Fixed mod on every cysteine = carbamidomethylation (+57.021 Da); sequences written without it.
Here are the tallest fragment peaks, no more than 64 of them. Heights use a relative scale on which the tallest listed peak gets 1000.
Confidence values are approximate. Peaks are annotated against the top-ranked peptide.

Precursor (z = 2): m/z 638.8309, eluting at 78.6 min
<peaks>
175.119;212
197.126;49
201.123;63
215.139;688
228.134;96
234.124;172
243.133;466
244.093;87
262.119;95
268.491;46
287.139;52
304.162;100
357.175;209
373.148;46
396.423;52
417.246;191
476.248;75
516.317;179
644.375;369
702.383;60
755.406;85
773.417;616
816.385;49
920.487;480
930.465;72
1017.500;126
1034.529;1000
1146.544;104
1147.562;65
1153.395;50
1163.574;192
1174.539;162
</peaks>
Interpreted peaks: 175.119 -> y1 | 304.162 -> y2 | 417.246 -> y3 | 516.317 -> y4 | 644.375 -> y5 | 773.417 -> y6 | 920.487 -> y7 | 1034.529 -> y8 | 1163.574 -> y9 | 243.133 -> b2 | 357.175 -> b3 | 287.139 -> y2-NH3 | 755.406 -> y6-H2O | 1017.500 -> y8-NH3 | 1146.544 -> y9-NH3 | 215.139 -> a2 | 228.134 -> internal-QV | 234.124 -> internal-NF-CO | 244.093 -> internal-EN | 262.119 -> internal-NF
Match: LENFEQVIER 99%
Formula: C56H89N15O19
Theoretical neutral mass: 1275.6459 Da
Share of listed intensity explained: 87%
Cleavages seen: 9 of 9
Taxon: Ramazzottius varieornatus
Stretches of unproven order: none

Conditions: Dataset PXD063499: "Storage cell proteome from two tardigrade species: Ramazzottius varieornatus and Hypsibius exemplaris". The study's record names Ramazzottius varieornatus and Hypsibius exemplaris. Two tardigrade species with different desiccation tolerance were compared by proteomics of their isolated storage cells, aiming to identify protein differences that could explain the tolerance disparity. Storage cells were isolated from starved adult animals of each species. Recorded for this sample: material: storage cells; treatment: starved 48 h. Enzymatic digestion was performed using trypsin. The measurements used Orbitrap Exploris 480 as the mass spectrometer and HCD for fragmentation.